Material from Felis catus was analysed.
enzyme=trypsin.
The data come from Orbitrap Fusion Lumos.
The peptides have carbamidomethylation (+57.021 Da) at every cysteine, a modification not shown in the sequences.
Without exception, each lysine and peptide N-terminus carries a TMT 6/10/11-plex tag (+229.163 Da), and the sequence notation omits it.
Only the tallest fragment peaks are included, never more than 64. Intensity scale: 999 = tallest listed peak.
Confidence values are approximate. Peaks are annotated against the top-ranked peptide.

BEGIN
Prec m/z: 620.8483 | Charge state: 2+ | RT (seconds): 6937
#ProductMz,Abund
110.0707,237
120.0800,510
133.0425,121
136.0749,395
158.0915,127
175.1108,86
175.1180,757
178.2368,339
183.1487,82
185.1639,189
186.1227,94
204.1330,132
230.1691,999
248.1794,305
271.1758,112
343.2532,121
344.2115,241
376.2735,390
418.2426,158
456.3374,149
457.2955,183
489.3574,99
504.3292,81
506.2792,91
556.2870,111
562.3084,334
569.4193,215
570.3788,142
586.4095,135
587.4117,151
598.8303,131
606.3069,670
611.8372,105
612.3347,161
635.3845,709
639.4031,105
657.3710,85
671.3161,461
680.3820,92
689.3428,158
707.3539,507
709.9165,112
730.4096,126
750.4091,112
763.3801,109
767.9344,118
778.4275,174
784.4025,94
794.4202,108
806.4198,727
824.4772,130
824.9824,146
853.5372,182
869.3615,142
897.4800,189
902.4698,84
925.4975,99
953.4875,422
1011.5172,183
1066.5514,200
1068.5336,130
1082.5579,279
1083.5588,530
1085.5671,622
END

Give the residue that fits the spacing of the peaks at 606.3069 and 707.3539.
A residue mass of 101.0477, that of threonine (T), matches the observed gap of 101.0470.

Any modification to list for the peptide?
None.

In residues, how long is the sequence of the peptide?
A total of 8 residues.

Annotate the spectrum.
y1 +R 175.1180; y5 635.3845; y6 +D 750.4091; y7 +F 897.4800; b1 +N 344.2115; b3 +FD 606.3069; b4 +T 707.3539; b5 +V 806.4198; b6 +F 953.4875; y1-NH3 158.0915; y2-NH3 271.1758; y3-NH3 418.2426; b4-H2O 689.3428; a5 778.4275; a6 925.4975; parent-H2O^2+ 611.8372; parent-NH3^2+ 612.3347; F immonium 120.0800; whole tag 230.1691

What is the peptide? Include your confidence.
NFDTVFLR
Estimated probability: 0.99

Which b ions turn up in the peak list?
b1, b3, b4, b5 and b6.